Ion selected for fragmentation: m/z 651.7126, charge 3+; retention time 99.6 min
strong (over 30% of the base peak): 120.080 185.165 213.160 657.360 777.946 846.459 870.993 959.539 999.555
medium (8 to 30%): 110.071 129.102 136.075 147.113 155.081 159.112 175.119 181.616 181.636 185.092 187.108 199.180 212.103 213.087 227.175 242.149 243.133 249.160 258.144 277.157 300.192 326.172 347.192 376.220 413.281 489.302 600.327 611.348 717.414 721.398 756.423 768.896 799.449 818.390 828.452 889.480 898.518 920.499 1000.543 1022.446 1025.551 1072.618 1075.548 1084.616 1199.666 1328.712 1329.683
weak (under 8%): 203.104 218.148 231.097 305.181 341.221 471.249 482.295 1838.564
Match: IVSVLLESIKDVPNVAEK 99%
Mods: none | Share of listed intensity explained: 49% | Cleavages seen: 11 of 17 | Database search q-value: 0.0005
Labelled peaks: y1 147.113; y3 347.192; y6 657.360; y7 756.423; y9 999.555; y11 1199.666; y11++ 600.327; y12 1328.712; y13++ 721.398; y14++ 777.946; y16++ 870.993; b2 213.160; b3 300.192; y1-H2O 129.102; y2-H2O 258.144; a2 185.165; VS-CO internal 159.112; VS internal 187.108; LL-CO internal 199.180; PN internal 212.103; LL internal 227.175; LE internal 243.133

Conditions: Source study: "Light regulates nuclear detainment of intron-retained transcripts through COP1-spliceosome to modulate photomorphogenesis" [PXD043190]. Organism of origin: Arabidopsis thaliana. The study asks how light and the E3 ligase COP1 control intron retention and nuclear detainment of intron-retained transcripts through the spliceosome during Arabidopsis seedling photomorphogenesis. For this proteomics part, tagged dominant cop1-6 suppressor proteins (DCS1–DCS6) were immunoprecipitated from overexpression lines, and co-purified proteins were identified to define the DCS interactomes and their links to the spliceosome. Experimental condition: genotype: DCS3 overexpression (HA tag); treatment: immunoprecipitation bait DCS3 (HA tag). Protease used: trypsin. MS2 spectra: HCD, acquired on Orbitrap Fusion.